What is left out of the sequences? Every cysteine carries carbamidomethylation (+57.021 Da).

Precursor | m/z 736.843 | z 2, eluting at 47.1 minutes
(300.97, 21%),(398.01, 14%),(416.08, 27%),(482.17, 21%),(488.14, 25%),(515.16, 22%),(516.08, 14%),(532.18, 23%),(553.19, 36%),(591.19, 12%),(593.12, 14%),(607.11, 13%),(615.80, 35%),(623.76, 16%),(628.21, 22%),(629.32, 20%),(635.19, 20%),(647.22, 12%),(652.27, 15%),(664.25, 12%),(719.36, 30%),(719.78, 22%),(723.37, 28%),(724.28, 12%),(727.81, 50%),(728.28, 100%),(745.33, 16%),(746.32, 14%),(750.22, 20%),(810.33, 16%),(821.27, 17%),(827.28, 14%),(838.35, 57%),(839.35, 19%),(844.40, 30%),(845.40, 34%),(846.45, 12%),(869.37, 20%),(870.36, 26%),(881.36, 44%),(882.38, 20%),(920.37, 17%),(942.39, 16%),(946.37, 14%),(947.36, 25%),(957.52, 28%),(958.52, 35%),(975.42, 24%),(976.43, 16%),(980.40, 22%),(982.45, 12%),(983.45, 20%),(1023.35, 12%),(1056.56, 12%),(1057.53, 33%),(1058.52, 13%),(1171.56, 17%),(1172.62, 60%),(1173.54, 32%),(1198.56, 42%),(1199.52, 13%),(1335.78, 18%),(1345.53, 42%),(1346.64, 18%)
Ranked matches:
  [Gln->pyro-Glu]-QDGTLHDAVASYGR 99%
Elemental formula: C62H93N19O23
Calculated mass: 1471.6692 Da
Matched intensity: 29%
Cleavages seen: 7 of 13
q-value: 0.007
Measured neutral mass: 1471.671 Da
Order taken from the database: Q1-D2, G3-L5, S11-R14
What each peak is:
482.17 → y(4)+
553.19 → y(5)+
607.11 → a(6)+
623.76 → y(12)++
635.19 → b(6)+
652.27 → y(6)+
723.37 → y(7)+
724.28 → y(7)+ isotope
728.28 → p-H2O++
750.22 → b(7)+
821.27 → b(8)+
838.35 → y(8)+
839.35 → y(8)+ isotope
920.37 → b(9)+
975.42 → y(9)+
976.43 → y(9)+ isotope
1171.56 → y(11)-H2O+

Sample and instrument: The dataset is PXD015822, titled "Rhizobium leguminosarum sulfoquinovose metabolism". Source species: Rhizobium cf. leguminosarum. The sample: material: whole cell lysate; treatment: sulfoquinovose. Digestion enzyme: trypsin. Spectra from LTQ Orbitrap Elite, fragmentation method CID. Low-resolution MS/MS; allow 0.5 m/z on fragment masses.